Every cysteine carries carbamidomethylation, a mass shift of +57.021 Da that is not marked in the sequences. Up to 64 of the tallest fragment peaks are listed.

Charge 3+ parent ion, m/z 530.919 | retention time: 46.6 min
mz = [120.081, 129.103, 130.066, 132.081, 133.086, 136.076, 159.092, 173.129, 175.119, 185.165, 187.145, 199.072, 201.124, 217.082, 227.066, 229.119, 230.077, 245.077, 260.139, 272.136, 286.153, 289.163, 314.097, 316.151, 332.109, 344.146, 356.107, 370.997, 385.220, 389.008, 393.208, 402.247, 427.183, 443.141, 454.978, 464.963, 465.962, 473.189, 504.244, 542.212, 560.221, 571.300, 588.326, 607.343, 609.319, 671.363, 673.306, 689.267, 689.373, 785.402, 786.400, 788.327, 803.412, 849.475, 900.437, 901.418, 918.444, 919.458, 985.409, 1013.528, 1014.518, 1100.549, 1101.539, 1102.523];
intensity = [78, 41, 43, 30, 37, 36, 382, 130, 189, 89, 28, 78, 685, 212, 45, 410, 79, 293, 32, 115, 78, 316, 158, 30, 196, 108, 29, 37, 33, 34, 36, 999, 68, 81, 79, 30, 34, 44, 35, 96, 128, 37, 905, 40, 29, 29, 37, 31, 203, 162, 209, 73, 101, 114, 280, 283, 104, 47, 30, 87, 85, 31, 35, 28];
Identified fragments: {"175.12": "y1", "289.16": "y2", "402.25": "y3", "588.33": "y4", "689.37": "y5", "803.41": "y6", "918.44": "y7", "229.12": "b2", "344.15": "b3", "473.19": "b4", "560.22": "b5", "673.31": "b6", "788.33": "b7", "272.14": "y2-NH3", "385.22": "y3-NH3", "571.30": "y4-NH3", "286.15": "y4-NH3²⁺", "671.36": "y5-H2O", "785.40": "y6-H2O", "393.21": "y6-H2O²⁺", "900.44": "y7-H2O", "901.42": "y7-NH3", "1013.53": "y8-H2O", "1100.55": "y9-H2O", "1101.54": "y9-NH3", "542.21": "b5-H2O", "985.41": "b9-H2O", "201.12": "a2", "316.15": "a3", "199.07": "ES-H2O internal", "217.08": "ES internal", "227.07": "ED-H2O internal", "230.08": "DN internal", "245.08": "ED internal", "314.10": "DES-H2O internal", "332.11": "DES internal", "159.09": "immonium W"}
Best candidate: VEDESLDNTWLNR [99%]
Modifications: none; Theoretical neutral mass: 1589.7322 Da; Matched intensity: 82%; Cleavages seen: 11 of 12; Protein: Cohesin subunit SA-1 (STAG1, Q8WVM7); Position in protein: 1089-1101; Observed mass: 1589.735 Da; Order taken from the database: V1-E2

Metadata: Material from Homo sapiens was analysed. enzyme=trypsin. MS/MS fragmentation: HCD.